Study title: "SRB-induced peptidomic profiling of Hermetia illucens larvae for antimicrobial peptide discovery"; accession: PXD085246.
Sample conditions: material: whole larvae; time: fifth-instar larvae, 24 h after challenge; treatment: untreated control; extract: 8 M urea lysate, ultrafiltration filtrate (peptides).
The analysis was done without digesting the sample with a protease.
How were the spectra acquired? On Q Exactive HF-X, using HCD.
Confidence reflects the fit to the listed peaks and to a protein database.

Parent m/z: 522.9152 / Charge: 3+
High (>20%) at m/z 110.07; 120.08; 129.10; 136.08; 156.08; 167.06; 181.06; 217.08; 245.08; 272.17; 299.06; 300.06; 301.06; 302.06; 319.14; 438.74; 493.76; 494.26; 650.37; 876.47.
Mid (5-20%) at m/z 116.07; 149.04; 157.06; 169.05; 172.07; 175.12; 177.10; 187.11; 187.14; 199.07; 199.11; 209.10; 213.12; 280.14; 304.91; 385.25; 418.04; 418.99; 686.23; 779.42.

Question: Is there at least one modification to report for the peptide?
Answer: No modifications to list.

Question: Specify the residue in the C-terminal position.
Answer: Arginine (R)

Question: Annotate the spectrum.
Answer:
Imm-H: 110.07
Imm-F: 120.08
NG internal: 172.07
y1: 175.12
AH internal: 209.10
a2: 217.08
b2: 245.08
y2: 272.17
NGF internal: 319.14
y3: 385.25
y8^2: 438.74
y9-H2O^2: 493.76
y9-NH3^2: 494.26
y6: 650.37
y7: 779.42
y8: 876.47

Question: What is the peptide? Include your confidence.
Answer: DENGFQPEGAHLPR
Probability correct: 99%